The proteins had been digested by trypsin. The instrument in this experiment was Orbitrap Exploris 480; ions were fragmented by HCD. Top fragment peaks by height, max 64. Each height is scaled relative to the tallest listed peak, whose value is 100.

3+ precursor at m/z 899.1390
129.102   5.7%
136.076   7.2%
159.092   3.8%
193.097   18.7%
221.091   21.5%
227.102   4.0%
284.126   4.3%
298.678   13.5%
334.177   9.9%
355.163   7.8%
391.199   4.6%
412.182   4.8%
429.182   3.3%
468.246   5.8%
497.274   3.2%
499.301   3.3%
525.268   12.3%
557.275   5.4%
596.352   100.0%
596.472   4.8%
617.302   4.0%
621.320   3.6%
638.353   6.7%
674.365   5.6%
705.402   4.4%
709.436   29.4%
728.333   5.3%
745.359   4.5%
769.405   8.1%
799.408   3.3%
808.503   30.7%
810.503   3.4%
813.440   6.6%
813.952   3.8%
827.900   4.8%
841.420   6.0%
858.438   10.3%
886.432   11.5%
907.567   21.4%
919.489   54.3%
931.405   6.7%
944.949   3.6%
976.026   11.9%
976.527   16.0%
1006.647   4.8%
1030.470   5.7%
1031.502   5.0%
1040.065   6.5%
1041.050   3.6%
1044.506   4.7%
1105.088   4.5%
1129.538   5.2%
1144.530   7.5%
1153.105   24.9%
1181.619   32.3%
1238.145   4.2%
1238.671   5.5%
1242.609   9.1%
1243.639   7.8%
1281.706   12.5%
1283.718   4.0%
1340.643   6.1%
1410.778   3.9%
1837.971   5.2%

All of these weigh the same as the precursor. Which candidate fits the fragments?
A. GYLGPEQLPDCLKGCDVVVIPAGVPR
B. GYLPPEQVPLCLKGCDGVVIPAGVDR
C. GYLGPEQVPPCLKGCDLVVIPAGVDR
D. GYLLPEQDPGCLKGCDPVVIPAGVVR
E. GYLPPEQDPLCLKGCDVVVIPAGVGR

Best fit: A

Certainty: 0.99
Peak labels: 499.301 y5, 596.352 y6, 298.678 y6^2, 709.436 y7, 808.503 y8, 907.567 y9, 1006.647 y10, 1281.706 y13, 705.402 y14^2, 813.440 y16^2, 1837.971 y18, 919.489 y18^2, 976.026 y19^2, 1040.065 y20^2, 1153.105 y22^2, 1181.619 y23^2, 1238.145 y24^2, 221.091 b2, 334.177 b3, 391.199 b4, 617.302 b6, 745.359 b7, 858.438 b8, 728.333 b7-NH3, 841.420 b8-NH3, 193.097 a2, 227.102 int. PE, 284.126 int. GPE, 355.163 int. PEQ, 412.182 int. GPEQ, 429.182 int. LPDC, 468.246 int. PEQL, 557.275 int. PDCLK, 136.076 Imm-Y, 976.527 y19^2 iso1